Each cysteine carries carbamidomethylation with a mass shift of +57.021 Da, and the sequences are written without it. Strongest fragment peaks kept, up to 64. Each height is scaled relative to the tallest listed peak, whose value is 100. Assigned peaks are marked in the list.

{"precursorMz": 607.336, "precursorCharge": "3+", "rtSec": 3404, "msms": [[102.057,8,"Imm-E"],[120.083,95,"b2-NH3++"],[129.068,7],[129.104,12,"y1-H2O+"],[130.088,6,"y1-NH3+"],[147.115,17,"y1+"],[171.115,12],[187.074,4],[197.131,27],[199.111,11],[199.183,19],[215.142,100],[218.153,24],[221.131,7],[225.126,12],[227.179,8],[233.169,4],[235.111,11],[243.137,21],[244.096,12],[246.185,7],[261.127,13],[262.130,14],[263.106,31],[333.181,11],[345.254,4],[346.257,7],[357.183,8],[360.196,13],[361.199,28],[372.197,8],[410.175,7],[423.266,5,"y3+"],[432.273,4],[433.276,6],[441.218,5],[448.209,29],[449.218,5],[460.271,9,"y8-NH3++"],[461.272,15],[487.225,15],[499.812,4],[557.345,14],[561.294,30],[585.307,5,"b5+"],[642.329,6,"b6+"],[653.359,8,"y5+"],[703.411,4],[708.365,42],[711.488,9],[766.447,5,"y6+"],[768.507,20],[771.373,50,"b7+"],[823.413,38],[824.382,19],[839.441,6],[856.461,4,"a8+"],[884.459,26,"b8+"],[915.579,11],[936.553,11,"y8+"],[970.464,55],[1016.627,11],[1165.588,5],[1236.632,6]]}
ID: RVEEAGEILGLTEYLK
Confidence: 0.90
Alternative assignments: none
Chemical formula: C81H134N20O27 | Theoretical neutral mass: 1818.9727 Da | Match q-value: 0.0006 | Protein: Sn-glycerol-3-phosphate ABC transporter ATP-binding protein UgpC (ugpC, A0AAW9JZV2) | Position in protein: 115-130 | Taxon: Carnobacterium maltaromaticum | Order not fixed by the main ion series: R1-A5, L9-G10, T12-E13, Y14-L15
Likely co-fragmented peptide: TPTFGPIGLIAK [z=2] - b2+ 199.111, y2+ 218.153, y7+ 711.488, y8+ 768.507, y9+ 915.579, y10+ 1016.627

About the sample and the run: The enzyme used for digestion was trypsin. Which instrument and fragmentation? Q Exactive HF-X and HCD.